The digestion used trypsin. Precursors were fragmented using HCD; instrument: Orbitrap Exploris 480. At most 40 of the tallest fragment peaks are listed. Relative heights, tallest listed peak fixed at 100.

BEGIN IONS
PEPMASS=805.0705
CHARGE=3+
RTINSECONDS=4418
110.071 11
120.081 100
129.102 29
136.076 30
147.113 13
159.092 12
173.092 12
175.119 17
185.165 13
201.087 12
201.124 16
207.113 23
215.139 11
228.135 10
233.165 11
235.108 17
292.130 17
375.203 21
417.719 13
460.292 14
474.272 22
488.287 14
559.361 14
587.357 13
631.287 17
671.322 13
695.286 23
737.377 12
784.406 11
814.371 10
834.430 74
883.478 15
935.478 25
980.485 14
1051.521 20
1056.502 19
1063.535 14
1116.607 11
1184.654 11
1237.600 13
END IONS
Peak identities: 120.081 imm. F, 175.119 y1, 375.203 int. LFN, 631.287 y5-CH4SO, 695.286 y5, 737.377 b13-NH3(2+), 814.371 y13-NH3(2+), 1116.607 b10
Candidates: {"KDQLVANLSFLFNDLPM[Oxidation]M[Oxidation]ER": "60%"}